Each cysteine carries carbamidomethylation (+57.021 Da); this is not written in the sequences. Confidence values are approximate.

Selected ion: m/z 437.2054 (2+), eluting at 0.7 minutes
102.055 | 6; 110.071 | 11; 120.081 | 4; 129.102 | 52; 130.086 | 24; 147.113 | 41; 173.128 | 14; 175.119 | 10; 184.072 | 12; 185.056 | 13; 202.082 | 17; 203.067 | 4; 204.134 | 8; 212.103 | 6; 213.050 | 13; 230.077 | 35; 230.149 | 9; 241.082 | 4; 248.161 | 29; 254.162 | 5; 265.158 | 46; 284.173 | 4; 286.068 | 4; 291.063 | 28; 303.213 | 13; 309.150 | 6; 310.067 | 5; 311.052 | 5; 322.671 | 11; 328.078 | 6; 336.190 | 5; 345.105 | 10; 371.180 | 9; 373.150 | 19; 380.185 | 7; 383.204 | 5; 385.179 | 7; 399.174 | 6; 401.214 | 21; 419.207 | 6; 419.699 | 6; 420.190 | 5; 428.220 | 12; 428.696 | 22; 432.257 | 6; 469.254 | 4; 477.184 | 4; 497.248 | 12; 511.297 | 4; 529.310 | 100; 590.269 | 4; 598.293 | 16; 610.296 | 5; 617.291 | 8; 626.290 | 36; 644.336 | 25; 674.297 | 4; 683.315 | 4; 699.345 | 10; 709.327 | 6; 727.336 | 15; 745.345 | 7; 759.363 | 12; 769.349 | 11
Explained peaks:
147.113	y(1)
303.213	y(2)
432.257	y(3)
529.310	y(4)
265.158	y(4) 2+
644.336	y(5)
322.671	y(5) 2+
759.363	y(6)
380.185	y(6) 2+
230.077	b(2)
345.105	b(3)
129.102	y(1)-H2O
130.086	y(1)-NH3
511.297	y(4)-H2O
371.180	y(6)-H2O 2+
213.050	b(2)-NH3
328.078	b(3)-NH3
202.082	a(2)
428.696	precursor-NH3 2+
383.204	internal PER
102.055	imm E
Candidate sequences:
  NDDPERK | very high
Elemental formula: C34H56N12O15; Calculated monoisotopic mass: 872.3988 Da; Neutral mass: 872.396 Da

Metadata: The study's record names Homo sapiens and Mus musculus. Experimental condition: material: pancreatic islets. Enzymatic digestion was performed using trypsin. The fragmentation method was HCD, and the measurements were made on Q Exactive.